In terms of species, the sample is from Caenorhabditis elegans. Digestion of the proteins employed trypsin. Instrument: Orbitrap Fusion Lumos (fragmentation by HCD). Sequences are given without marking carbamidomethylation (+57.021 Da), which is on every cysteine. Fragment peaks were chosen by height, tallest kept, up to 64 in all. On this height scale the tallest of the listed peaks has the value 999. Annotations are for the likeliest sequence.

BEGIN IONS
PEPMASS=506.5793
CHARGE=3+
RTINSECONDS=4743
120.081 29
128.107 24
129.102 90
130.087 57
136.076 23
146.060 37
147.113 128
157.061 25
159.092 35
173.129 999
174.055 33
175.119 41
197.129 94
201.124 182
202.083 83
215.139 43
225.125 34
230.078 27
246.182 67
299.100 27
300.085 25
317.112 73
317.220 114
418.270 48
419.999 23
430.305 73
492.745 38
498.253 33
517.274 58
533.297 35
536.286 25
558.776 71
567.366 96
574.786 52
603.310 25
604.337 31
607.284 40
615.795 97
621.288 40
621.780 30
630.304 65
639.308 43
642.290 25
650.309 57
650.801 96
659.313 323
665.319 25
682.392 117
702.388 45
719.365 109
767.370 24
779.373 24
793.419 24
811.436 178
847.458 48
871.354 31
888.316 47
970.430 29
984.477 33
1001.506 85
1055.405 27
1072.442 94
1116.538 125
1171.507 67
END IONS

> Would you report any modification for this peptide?
Yes. The peptide carries the following: oxidation to kynurenine on W6.

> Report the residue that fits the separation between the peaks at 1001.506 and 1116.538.
The gap is 115.032, which matches aspartate (D), residue mass 115.027.

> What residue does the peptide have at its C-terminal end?
Lysine, i.e. K.

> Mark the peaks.
  147.11 y1 +K
  246.18 y2 +V
  317.22 y3 +A
  430.31 y4 +L
  567.37 y5 +H
  682.39 y6 +D
  811.44 y7 +E
  1001.51 y8 +W(kyn)
  1116.54 y9 +D
  558.78 y9(2+)
  615.80 y10(2+) +N
  659.31 y11(2+) +S
  201.12 b2 +SL
  129.10 y1-H2O
  130.09 y1-NH3
  793.42 y7-H2O
  984.48 y8-NH3
  492.75 y8-NH3(2+)
  607.28 y10-NH3(2+)
  650.31 y11-H2O(2+)
  650.80 y11-NH3(2+)
  173.13 a2
  202.08 SN internal
  230.08 ND internal
  299.10 SND-H2O internal
  317.11 SND internal
  159.09 imm. W

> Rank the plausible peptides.
SLSNDW(kyn)EDHLAVK
Estimated probability: 90%

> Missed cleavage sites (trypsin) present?
No site was missed.

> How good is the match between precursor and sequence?
Referenced to the computed m/z of 506.5792, the error is +0.2 ppm.

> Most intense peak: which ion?
m/z 173.129 corresponds to a2, i.e. the first 2 residues (SL), charge 1+, minus CO.